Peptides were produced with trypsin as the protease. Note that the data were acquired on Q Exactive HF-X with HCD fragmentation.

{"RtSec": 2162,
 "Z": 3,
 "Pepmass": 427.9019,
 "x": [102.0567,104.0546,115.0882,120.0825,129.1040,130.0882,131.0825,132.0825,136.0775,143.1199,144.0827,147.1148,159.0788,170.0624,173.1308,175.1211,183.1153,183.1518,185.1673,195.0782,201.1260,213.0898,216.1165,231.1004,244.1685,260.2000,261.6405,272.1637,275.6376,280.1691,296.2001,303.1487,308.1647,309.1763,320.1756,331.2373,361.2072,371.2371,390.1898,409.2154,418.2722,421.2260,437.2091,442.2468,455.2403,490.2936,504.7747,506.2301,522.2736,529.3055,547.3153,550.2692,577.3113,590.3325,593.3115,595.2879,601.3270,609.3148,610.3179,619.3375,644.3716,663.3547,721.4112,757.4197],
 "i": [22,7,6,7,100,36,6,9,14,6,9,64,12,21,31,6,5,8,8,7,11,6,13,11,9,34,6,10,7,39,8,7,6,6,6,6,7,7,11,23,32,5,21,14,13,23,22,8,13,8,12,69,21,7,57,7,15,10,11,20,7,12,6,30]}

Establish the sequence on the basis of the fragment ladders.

The precursor, m/z 427.9019 with charge state 3+, has neutral mass 1280.684 Da.

y ions, from the C-terminus, starting at water plus a proton (19.018):
y1 147.1148: +128.0970 = K
y2 260.2000: +113.0852 = L/I
y4 490.2936: +230.0936 = possibly E + T, or M + V (order not shown)
y5 619.3375: +129.0439 = E
What is left from the last y ion to MH+: 662.35 = a gap (residues unknown)

b series, N-terminal end first, starting from the mass of a proton (1.007):
b2 320.1756: +319.1683 = possibly R + Y (order not shown)
b3 421.2260: +101.0504 = T
b4 550.2692: +129.0432 = E
b5 663.3547: +113.0855 = L/I

Partial sequence: <gap 319.1683>TELE<gap 230.0936>LK. L is written for L/I.

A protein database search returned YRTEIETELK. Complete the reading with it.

319.1683 = YR (calculated 319.164)
230.0936 = TE (calculated 230.090)
Total: 1280.661 Da calculated, 1280.684 Da from the precursor.

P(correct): 0.99
Ion assignments: y1 147.1148; y2 260.2000; y4 490.2936; y5 619.3375; b2 320.1756; b3 421.2260; b4 550.2692; b4 2+ 275.6376; b5 663.3547; y1-H2O 129.1040; y1-NH3 130.0882; y3-H2O 371.2371; y5-H2O 601.3270; b2-NH3 303.1487; a4 522.2736; immonium E 102.0567; immonium Y 136.0775